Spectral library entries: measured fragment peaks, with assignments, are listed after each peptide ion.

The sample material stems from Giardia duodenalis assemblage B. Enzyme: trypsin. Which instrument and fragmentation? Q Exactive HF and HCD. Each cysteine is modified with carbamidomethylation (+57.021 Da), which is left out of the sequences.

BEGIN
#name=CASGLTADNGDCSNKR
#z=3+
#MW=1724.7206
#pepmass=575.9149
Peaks
129.10	100
130.09	16
133.04	35 (a1)
136.08	9
141.07	18
143.12	6
145.10	7 (int(TA-CO))
147.11	29
155.08	6 (int(TA-H2O))
173.09	11 (int(TA))
175.12	51 (y1)
187.05	12
201.09	7
201.12	29
204.08	81 (a2)
207.11	22
215.14	9 (int(LT))
216.14	12
229.12	17
230.15	9
232.07	33 (b2)
234.14	8
240.14	6 (int(SGL-H2O))
248.16	8
258.14	15 (int(SGL))
259.14	7
276.16	7
302.32	13
303.21	7 (y2)
319.11	12 (b3)
331.20	8
429.24	6
461.18	10
472.25	7
475.71	9 (y8++)
504.29	7 (y4)
505.26	8
539.31	8
546.29	7
557.32	14
558.30	15
566.78	10
568.74	12 (y10++)
590.29	18
617.29	32
619.27	32 (y11++)
634.30	9
664.32	19 (y5)
673.36	14
675.80	7 (y12++)
704.32	10 (y13++)
738.83	7 (y14-H2O++)
747.84	24 (y14++)
748.86	26
779.35	11 (y6)
804.38	6
833.43	10
836.36	17 (y7)
935.49	13
950.41	20 (y8)
1048.40	7 (y9-NH3)
1065.44	19 (y9)
1136.48	15 (y10)
1237.52	9 (y11)
END
Assignment confidence: almost certain

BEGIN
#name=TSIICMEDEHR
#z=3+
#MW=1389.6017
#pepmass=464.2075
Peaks
102.06	15 (immonium E)
104.05	15 (immonium M)
110.07	20 (immonium H)
116.07	21
120.08	11
129.10	61
130.09	15
131.12	13
133.04	21 (immonium C(cam))
136.08	53
138.05	15
143.08	18
147.11	33
155.12	19
161.09	45 (a2)
171.11	37
173.13	77
175.12	42 (y1)
183.15	73
189.09	29 (b2)
199.11	22
199.18	31
201.12	22
203.12	25
211.14	39
215.14	13
216.08	11
216.18	52
246.16	22
249.16	24
274.12	15
276.16	10
280.65	14
284.16	14 (b3-H2O)
312.18	28 (y2)
340.19	21
361.03	47
385.72	13
406.21	10
413.24	100
431.09	29
441.22	24 (y3)
454.76	11
479.67	10 (y7-H2O++)
480.17	13 (y7-NH3++)
486.29	47
488.68	43 (y7++)
545.22	21 (y8++)
556.24	25 (y4)
559.28	34
560.29	66
597.33	13
615.34	22
650.32	17
685.29	35 (y5)
695.34	10
696.34	21
726.29	28
728.42	36
770.42	19
816.33	49 (y6)
959.34	9 (y7-NH3)
976.36	57 (y7)
1089.43	12 (y8)
END
Assignment confidence: almost certain

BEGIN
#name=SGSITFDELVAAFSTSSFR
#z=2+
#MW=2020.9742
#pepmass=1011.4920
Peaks
147.11	12
165.10	4
173.13	5 (int(SI-CO))
175.12	14 (y1)
201.12	4 (int(SI))
214.08	8 (b3-H2O)
215.14	7 (int(IT))
232.09	14 (b3)
233.16	5
249.12	5 (int(TF))
260.20	6
261.16	6
272.17	6
276.13	9
284.16	5
299.17	10
302.34	11
315.13	5
317.18	7
327.17	11 (b4-H2O)
331.23	14
409.22	5 (y3)
410.20	8
428.22	13 (b5-H2O)
444.19	5
446.22	6 (b5)
496.25	9 (y4)
557.27	6
575.28	5 (b6-H2O)
588.26	5
597.30	9 (y5)
684.33	25 (y6)
690.31	6 (b7-H2O)
801.35	6
819.35	11 (b8-H2O)
831.40	41 (y7)
837.37	5 (b8)
850.45	5
855.94	6
902.44	49 (y8)
905.46	6
914.43	5
932.42	6
950.45	7 (b9)
962.01	5
973.47	100 (y9)
1049.51	6 (b10)
1053.50	9
1072.54	59 (y10)
1079.53	4
1080.54	5
1136.56	16
1137.55	13
1185.63	31 (y11)
1186.61	10
1224.59	6
1261.61	6
1267.59	8
1314.66	25 (y12)
1338.62	5
1339.63	7
1429.70	37 (y13)
1576.76	32 (y14)
1677.80	26 (y15)
END
Assignment confidence: almost certain

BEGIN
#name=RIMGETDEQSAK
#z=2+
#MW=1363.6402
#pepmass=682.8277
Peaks
101.07	24 (immonium Q)
102.05	13 (immonium E)
110.07	19
129.10	100 (y1-H2O)
130.09	49 (y1-NH3)
136.08	12
147.11	93 (y1)
155.08	17
157.11	13
175.12	46
198.09	15
200.14	8 (y2-H2O)
216.26	16
216.28	15
218.15	53 (y2)
225.04	9
226.12	9
239.09	9
245.08	9 (int(DE))
267.11	14
270.19	10 (b2)
302.32	12
305.18	52 (y3)
310.18	18
374.12	11
401.23	14 (b3)
402.24	15
416.21	13 (y4-NH3)
433.24	15 (y4)
466.71	11 (b8++)
562.28	36 (y5)
565.25	27 (b10-H2O++)
574.74	9
583.73	20
587.30	33 (b5)
603.24	9
612.24	11
653.81	11
654.32	9
665.31	30
666.29	22
670.35	8
673.83	33 (parent-H2O++)
674.32	53 (parent-NH3++)
688.34	17 (b6)
721.31	18
737.28	14
778.35	9
803.37	94 (b7)
820.37	8
897.32	24
932.41	59 (b8)
998.36	29
1032.47	12 (a9)
1060.47	37 (b9)
1063.48	9
1069.40	11
1095.46	9 (y10)
1119.50	12 (a10)
1129.49	14 (b10-H2O)
1147.50	25 (b10)
1190.55	19 (a11)
1218.54	35 (b11)
1219.53	16
END
Assignment confidence: almost certain

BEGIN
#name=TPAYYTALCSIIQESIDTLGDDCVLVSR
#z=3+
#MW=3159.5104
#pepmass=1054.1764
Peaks
217.08	5 (int(ES))
242.15	12 (a3)
258.11	10 (int(QE))
262.15	50 (y2)
270.14	5 (b3)
302.32	6
312.15	6
316.15	4 (int(SID))
327.13	16 (int(QES-H2O))
345.14	4 (int(QES))
361.22	19 (y3)
371.19	8 (int(IQE))
423.19	3
433.21	5 (b4)
440.21	6
474.30	20 (y4)
510.24	6
555.24	4
573.37	4 (y5)
578.26	4 (b5-H2O)
596.27	6 (b5)
612.29	10
621.30	5
627.38	4
677.84	7
693.35	3
697.32	4 (b6)
733.40	15 (y6)
750.34	8 (b7-H2O)
755.38	3
768.35	8 (b7)
806.39	9
806.89	6
848.43	15 (y7)
859.47	5
863.43	7 (b8-H2O)
881.44	12 (b8)
888.54	3
940.44	3
963.45	19 (y8)
981.54	10
1002.47	4 (y9-H2O)
1020.48	100 (y9)
1023.46	4 (b9-H2O)
1041.47	7 (b9)
1080.60	4
1086.57	5
1110.49	11 (b10-H2O)
1122.55	4
1128.50	6 (b10)
1133.56	21 (y10)
1135.56	4
1223.58	18 (b11-H2O)
1234.61	15 (y11)
1241.58	13 (b11)
1242.60	9
1331.61	4 (y12-H2O)
1332.64	4
1336.66	4 (b12-H2O)
1349.64	31 (y12)
1354.66	13 (b12)
1462.71	4 (y13)
1549.74	8 (y14)
1680.79	5 (b15-H2O)
END
Assignment confidence: almost certain

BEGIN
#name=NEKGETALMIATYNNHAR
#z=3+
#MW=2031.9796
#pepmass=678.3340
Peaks
147.11	19
157.13	32
169.13	11
175.12	37 (y1)
185.13	47
197.13	16
201.12	11
215.14	45
216.10	11 (a2)
216.53	22
217.14	36
225.12	11
233.13	23
245.13	20
260.14	14
284.20	14
318.18	13
338.18	12
340.15	15
358.16	14
374.21	11
395.19	13
422.22	13 (b8++)
438.21	15 (y7++)
473.73	12 (y8++)
475.30	15
487.74	11 (b9++)
556.77	10
574.37	16
600.34	13
611.30	31 (y5)
653.32	18
668.83	14
669.34	24
703.41	29
730.34	25 (b7)
731.37	17
774.36	38 (y6)
781.38	31
843.42	54 (b8)
850.41	11
866.47	33
867.42	22
875.41	65 (y7)
879.45	13
895.44	12
909.44	30
928.44	11 (y8-H2O)
929.43	12 (y8-H2O M+1)
946.45	100 (y8)
949.50	11
974.46	45 (b9)
975.45	13
981.44	17
997.50	15
1042.48	14
1059.53	37 (y9)
1067.51	11
1072.51	43
1094.51	22
1095.53	23
1112.55	46
1171.57	15
1190.56	15 (y10)
END
Assignment confidence: almost certain